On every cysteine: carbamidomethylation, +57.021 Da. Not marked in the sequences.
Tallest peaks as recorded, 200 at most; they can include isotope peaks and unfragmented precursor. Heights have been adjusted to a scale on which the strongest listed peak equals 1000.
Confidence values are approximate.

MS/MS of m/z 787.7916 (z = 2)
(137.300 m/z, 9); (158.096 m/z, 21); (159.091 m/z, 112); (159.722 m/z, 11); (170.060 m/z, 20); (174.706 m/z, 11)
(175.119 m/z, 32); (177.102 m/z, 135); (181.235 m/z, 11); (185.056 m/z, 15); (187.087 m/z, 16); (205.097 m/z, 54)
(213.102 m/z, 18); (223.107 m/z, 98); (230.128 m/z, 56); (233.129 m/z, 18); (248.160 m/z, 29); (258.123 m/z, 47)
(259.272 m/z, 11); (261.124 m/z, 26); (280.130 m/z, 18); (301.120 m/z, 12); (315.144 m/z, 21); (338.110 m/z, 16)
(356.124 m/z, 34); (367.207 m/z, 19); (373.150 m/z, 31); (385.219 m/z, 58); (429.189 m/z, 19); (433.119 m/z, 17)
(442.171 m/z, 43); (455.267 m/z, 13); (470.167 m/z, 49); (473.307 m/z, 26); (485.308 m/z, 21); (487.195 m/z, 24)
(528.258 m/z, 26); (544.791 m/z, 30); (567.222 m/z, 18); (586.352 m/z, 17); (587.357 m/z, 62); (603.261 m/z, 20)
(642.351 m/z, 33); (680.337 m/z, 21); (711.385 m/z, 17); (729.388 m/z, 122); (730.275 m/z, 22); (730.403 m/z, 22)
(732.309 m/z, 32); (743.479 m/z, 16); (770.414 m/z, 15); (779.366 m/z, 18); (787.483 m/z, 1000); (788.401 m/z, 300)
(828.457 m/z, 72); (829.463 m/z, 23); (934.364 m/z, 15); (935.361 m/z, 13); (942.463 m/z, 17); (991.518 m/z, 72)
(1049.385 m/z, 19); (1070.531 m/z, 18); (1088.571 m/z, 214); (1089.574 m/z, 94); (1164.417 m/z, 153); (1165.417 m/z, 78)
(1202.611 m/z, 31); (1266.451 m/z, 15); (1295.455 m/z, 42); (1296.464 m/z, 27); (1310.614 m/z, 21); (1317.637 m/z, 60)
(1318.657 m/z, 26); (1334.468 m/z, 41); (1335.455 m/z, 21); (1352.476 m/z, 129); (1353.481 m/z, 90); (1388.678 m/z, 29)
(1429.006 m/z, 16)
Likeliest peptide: KEESEESDDDMGFG
Confidence: 99%
PTMs: none
Molecular formula: C62H91N15O31S
Intensity explained: 20%
Cleavages seen: 7 of 13
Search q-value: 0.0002
Precursor neutral mass: 1573.569 Da
Peptide ends: one end was not made by the enzyme
Matched peaks:
  223.11 y2
  280.13 y3
  603.26 b5
  732.31 b6
  934.36 b8
  1049.39 b9
  1164.42 b10
  1295.46 b11
  1352.48 b12
  205.10 y2-H2O
  1334.47 b12-H2O
  433.12 internal-SDDD
  935.36 b8 isotope
  1165.42 b10 isotope
  1296.46 b11 isotope
  1353.48 b12 isotope

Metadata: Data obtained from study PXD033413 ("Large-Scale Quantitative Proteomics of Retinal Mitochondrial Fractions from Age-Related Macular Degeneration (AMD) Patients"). Organism of origin: Homo sapiens. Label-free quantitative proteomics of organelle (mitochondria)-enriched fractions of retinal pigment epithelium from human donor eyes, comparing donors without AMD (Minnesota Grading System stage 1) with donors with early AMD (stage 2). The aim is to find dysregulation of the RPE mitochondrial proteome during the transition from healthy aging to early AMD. Conditions of this sample: material: retinal pigment epithelium, organelle-enriched fraction; clinical group: early AMD (Minnesota Grading System stage 2). Protein cleavage by trypsin. The spectra were recorded on Orbitrap Fusion Lumos.